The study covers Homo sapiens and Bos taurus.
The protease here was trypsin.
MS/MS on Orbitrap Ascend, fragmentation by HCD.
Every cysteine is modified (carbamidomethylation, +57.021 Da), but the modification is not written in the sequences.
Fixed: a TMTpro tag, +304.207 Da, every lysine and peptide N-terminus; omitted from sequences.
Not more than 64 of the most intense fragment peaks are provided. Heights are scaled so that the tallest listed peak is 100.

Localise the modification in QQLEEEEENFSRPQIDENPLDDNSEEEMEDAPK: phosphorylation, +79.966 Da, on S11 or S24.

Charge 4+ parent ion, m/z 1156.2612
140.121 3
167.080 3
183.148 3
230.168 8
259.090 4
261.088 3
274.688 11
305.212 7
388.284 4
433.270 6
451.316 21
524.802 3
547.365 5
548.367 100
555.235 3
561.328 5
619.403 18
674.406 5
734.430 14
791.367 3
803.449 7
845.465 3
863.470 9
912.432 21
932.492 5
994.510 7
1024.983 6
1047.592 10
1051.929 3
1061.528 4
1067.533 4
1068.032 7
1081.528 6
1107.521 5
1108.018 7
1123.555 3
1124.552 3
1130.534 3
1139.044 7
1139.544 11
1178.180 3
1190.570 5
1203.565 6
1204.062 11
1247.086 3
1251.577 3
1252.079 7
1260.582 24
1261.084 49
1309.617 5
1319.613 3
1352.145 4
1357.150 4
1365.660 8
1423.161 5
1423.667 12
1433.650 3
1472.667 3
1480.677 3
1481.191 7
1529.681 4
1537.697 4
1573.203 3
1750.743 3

The modification sits at S24, so the peptide is QQLEEEEENFSRPQIDENPLDDNS(ph)EEEMEDAPK. The ions b12^2+ at 912.432, b18^2+ at 1260.582 and b20^2+ at 1365.660 fit S24 and not S11.

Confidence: very strong, 99%
Fragment matches: 451.316 = y1; 548.367 = y2; 274.688 = y2^2+; 619.403 = y3; 734.430 = y4; 863.470 = y5; 994.510 = y6; 1123.555 = y7; 1051.929 = y15^2+; 433.270 = b1; 561.328 = b2; 674.406 = b3; 803.449 = b4; 932.492 = b5; 1061.528 = b6; 1190.570 = b7; 1319.613 = b8; 1433.650 = b9; 912.432 = b12^2+; 1024.983 = b14^2+; 1081.528 = b15^2+; 1139.044 = b16^2+; 1203.565 = b17^2+; 1260.582 = b18^2+; 1365.660 = b20^2+; 1423.161 = b21^2+; 1480.677 = b22^2+; 1537.697 = b23^2+; 845.465 = y5-H2O; 1472.667 = y23-H3PO4^2+; 1130.534 = b16-NH3^2+; 1251.577 = b18-H2O^2+; 1252.079 = b18-NH3^2+; 1357.150 = b20-NH3^2+; 259.090 = internal EE; 261.088 = internal EM; 555.235 = internal PLDDN; 305.212 = intact tag; 1124.552 = y7 13C; 1139.544 = b16^2+ 13C; 1204.062 = b17^2+ 13C; 1261.084 = b18^2+ 13C; 1423.667 = b21^2+ 13C; 1481.191 = b22^2+ 13C